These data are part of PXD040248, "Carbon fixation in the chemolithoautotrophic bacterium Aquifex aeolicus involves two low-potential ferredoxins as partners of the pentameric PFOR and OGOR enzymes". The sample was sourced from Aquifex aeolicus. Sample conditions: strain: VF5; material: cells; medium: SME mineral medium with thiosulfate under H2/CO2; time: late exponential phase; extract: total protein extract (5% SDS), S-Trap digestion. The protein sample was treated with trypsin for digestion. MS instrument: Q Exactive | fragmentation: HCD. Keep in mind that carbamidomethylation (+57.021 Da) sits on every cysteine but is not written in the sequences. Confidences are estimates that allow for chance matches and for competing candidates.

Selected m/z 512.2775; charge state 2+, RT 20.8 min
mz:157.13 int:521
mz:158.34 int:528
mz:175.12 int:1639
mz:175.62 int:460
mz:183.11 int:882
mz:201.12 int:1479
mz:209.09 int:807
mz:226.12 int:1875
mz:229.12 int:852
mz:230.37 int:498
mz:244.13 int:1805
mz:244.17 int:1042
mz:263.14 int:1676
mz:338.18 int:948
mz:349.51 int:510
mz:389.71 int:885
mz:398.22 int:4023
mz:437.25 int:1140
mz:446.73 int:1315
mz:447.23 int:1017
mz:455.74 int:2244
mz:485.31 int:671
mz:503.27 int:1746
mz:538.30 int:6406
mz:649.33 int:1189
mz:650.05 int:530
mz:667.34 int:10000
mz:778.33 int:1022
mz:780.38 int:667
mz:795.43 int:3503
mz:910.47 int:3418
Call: LDKETVYR
Reliability: confident, 99%
Elemental formula: C45H74N12O15; Calculated mass: 1022.5397 Da; Backbone bonds with an ion: 7 of 7; Source protein: Uncharacterized protein aq_1324 (aq_1324, O67344); Location: 51-58; Protein's organism: Aquifex aeolicus; Order not shown by the fragments: none
Assigned peaks:
mz:157.13 int:521 (?)
mz:158.34 int:528 (?)
mz:175.12 int:1639 (y1)
mz:175.62 int:460 (?)
mz:183.11 int:882 (?)
mz:201.12 int:1479 (a2)
mz:209.09 int:807 (?)
mz:226.12 int:1875 (?)
mz:229.12 int:852 (b2)
mz:230.37 int:498 (?)
mz:244.13 int:1805 (DK internal)
mz:244.17 int:1042 (?)
mz:263.14 int:1676 (VY internal)
mz:338.18 int:948 (y2)
mz:349.51 int:510 (?)
mz:389.71 int:885 (y6-NH3^2)
mz:398.22 int:4023 (y6^2)
mz:437.25 int:1140 (y3)
mz:446.73 int:1315 (y7-H2O^2)
mz:447.23 int:1017 (y7-NH3^2)
mz:455.74 int:2244 (y7^2)
mz:485.31 int:671 (?)
mz:503.27 int:1746 (precursor-H2O^2)
mz:538.30 int:6406 (y4)
mz:649.33 int:1189 (y5-H2O)
mz:650.05 int:530 (?)
mz:667.34 int:10000 (y5)
mz:778.33 int:1022 (?)
mz:780.38 int:667 (?)
mz:795.43 int:3503 (y6)
mz:910.47 int:3418 (y7)